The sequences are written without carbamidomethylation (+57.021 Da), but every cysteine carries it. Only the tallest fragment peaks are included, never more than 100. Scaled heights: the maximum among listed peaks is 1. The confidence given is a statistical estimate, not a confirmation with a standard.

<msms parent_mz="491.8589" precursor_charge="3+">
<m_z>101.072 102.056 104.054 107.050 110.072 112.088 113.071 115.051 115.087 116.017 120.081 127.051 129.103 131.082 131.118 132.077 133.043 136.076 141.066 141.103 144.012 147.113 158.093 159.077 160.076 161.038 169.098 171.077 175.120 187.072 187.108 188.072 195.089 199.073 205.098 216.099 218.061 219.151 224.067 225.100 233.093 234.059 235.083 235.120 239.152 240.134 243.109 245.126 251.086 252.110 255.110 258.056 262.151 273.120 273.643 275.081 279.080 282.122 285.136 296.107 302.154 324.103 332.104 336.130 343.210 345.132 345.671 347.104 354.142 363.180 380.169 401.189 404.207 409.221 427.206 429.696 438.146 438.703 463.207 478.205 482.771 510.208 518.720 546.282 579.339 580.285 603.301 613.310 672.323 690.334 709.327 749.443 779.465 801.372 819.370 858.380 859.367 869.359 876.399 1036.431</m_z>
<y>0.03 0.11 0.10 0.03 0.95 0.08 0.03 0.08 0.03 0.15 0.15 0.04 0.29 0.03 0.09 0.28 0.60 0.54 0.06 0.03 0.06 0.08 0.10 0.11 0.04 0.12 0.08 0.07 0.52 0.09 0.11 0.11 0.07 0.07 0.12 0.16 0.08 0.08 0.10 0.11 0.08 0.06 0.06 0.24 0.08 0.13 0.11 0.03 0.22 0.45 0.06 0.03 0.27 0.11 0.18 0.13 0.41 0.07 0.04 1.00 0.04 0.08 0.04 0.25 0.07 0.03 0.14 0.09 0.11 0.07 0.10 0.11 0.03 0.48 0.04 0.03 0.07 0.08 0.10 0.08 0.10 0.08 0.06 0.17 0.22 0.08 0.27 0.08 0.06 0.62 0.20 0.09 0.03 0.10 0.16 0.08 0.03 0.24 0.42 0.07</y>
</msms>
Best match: CYNCGESGHFSR
Confidence: confident
Modifications: only the fixed ones; Theoretical neutral mass: 1472.5561 Da; Error: -0.9 ppm; Backbone bonds with an ion: 10 of 11; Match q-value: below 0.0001; Order taken from the database: C1-Y2
Fragment annotation:
imm. E 102.056
imm. H 110.072
imm. R-17 112.088
imm. F 120.081
a1 133.043
imm. Y 136.076
y1-17 158.093
int(GE-28) 159.077
y1 175.120
int(GE) 187.072
int(GH) 195.089
int(CG) 218.061
y2-17 245.126
y2 262.151
y4^2+ 273.643
int(NC) 275.081
int(SGH) 282.122
int(HF) 285.136
a2 296.107
y5^2+ 302.154
b2 324.103
int(NCG) 332.104
y6^2+ 345.671
int(CGE) 347.104
y7-18^2+ 401.189
y3 409.221
y8-18^2+ 429.696
b3 438.146
y8^2+ 438.703
y9-17^2+ 510.208
y9^2+ 518.720
y4 546.282
y5 603.301
y6-18 672.323
y6 690.334
y7-18 801.372
y7 819.370
y8-18 858.380
y8-17 859.367
y8 876.399
y9 1036.431

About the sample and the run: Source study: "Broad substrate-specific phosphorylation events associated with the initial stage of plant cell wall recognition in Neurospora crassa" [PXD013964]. The material is from Neurospora crassa. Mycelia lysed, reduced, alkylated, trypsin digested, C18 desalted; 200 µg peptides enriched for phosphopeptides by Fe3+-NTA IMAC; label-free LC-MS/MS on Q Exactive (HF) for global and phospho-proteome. Experimental condition: strain: FGSC 2489; genotype: wild type; medium: Vogel's salts, pre-grown on 2% sucrose; treatment: D-xylose; dose: 2 mM; time: 2 minute. The digest was prepared with trypsin.